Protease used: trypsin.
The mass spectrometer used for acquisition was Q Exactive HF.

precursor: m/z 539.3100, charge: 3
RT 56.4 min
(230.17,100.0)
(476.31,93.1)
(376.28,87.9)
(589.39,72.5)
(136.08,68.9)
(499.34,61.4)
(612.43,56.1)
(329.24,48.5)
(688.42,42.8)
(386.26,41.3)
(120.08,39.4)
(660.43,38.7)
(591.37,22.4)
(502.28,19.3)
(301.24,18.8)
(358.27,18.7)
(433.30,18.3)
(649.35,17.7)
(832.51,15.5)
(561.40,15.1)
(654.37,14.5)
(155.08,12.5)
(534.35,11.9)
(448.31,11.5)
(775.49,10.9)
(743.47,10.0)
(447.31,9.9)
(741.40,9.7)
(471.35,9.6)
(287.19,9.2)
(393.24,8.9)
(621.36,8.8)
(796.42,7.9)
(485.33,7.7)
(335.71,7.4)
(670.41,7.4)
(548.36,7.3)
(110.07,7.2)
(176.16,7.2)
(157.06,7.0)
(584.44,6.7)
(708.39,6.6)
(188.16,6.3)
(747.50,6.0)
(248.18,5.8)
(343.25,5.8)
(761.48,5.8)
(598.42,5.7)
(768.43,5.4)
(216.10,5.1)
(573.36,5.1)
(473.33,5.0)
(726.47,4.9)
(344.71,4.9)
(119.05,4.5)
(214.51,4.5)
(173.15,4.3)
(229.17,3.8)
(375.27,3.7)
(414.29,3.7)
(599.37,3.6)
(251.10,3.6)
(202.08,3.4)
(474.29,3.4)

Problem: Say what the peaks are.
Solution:
| m/z | ion |
|---|---|
| 120.08 | imm(F) |
| 136.08 | imm(Y) |
| 202.08 | int NS |
| 216.10 | int TN |
| 230.17 | tag ion |
| 301.24 | a1 |
| 329.24 | b1 |
| 358.27 | y1-H2O |
| 376.28 | y1 |
| 448.31 | a2 |
| 476.31 | b2 |
| 561.40 | a3 |
| 589.39 | b3 |
| 654.37 | y3 |
| 660.43 | b4 |
| 741.40 | y4 |
| 743.47 | b5-H2O |
| 761.48 | b5 |

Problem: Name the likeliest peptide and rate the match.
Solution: {"(tmt)-VFLATNSDYK(tmt)": "near certain, 99%"}